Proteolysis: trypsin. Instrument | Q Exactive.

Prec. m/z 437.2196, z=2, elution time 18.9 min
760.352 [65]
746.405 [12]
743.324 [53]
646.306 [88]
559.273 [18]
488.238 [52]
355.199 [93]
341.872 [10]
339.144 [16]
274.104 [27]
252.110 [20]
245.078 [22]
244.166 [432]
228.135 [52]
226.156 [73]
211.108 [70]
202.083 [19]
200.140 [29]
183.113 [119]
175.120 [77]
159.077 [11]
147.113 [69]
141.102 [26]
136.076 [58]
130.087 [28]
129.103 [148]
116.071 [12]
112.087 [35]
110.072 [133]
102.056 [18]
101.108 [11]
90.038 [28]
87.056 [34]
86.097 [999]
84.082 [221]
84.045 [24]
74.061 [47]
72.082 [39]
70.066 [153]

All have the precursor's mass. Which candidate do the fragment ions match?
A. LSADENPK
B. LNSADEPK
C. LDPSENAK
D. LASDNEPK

The peptide is LNSADEPK (B). Count of matched b and y ions: 3 for A, 7 for B, 2 for C and 3 for D.

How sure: confident, 99%
Peak labels: y(1) +K = 147.11, y(2) +P = 244.17, y(4) +DE = 488.24, y(5) +A = 559.27, y(6) +S = 646.31, y(7) +N = 760.35, b(2) +LN = 228.14, y(1)-18 = 129.10, y(1)-17 = 130.09, y(2)-18 = 226.16, y(3)-18 = 355.20, y(7)-17 = 743.32, b(2)-17 = 211.11, a(2) = 200.14, internal-SA = 159.08, internal-NS = 202.08, internal-DE = 245.08, internal-SAD = 274.10, imm P = 70.07, imm E-18 = 84.05, imm K-17 = 84.08, imm L/I = 86.10, imm N = 87.06, imm K = 101.11, imm E = 102.06